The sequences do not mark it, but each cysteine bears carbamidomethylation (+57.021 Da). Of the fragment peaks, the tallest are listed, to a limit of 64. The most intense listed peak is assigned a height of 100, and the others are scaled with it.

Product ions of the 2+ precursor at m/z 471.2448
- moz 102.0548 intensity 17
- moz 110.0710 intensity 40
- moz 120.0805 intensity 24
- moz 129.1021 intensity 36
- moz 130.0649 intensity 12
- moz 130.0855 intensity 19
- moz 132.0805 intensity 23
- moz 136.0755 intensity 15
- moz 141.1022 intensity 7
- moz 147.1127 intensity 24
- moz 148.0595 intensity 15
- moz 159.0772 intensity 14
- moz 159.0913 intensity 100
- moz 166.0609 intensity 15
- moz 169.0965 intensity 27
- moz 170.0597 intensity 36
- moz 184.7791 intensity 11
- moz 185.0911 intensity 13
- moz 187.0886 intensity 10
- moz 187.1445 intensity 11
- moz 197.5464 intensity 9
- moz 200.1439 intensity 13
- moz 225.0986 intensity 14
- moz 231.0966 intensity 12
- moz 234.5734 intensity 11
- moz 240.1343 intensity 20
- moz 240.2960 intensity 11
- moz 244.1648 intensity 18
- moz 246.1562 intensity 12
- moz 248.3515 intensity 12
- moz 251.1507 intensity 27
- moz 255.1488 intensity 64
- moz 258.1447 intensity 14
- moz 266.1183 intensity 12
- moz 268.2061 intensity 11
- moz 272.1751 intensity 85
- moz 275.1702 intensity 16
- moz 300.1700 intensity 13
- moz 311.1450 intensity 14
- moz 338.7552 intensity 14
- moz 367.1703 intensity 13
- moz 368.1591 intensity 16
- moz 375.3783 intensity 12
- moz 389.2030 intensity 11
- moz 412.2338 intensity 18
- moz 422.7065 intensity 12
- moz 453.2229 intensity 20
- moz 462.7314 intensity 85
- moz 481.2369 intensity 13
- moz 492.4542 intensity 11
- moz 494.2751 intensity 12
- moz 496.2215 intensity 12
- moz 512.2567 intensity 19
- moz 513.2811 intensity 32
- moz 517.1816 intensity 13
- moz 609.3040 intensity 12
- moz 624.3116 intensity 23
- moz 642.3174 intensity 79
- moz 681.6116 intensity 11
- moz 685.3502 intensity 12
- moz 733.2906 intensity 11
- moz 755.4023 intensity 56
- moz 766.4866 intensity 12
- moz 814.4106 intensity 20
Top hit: WLETHQK
Chance of being right: 0.99
Chemical formula: C43H64N12O12
Theoretical neutral mass: 940.4767 Da
Error: -1.7 ppm
Intensity explained: 51%
Backbone bonds with an ion: 6 of 6
Order not fixed by the main ion series: none
Fragment assignments:
m/z 102.0548: imm(E)
m/z 110.0710: imm(H)
m/z 129.1021: y1-H2O
m/z 130.0855: y1-NH3
m/z 147.1127: y1
m/z 159.0913: imm(W)
m/z 231.0966: internal ET
m/z 258.1447: y2-NH3
m/z 272.1751: a2
m/z 275.1702: y2
m/z 300.1700: b2
m/z 367.1703: internal THQ
m/z 412.2338: y3
m/z 462.7314: p-NH3++
m/z 481.2369: internal LETH
m/z 512.2567: b4-H2O
m/z 513.2811: y4
m/z 624.3116: y5-H2O
m/z 642.3174: y5
m/z 755.4023: y6

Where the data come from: Sample conditions: run type: standard. Fragmentation type: HCD. Material: synthetic peptides.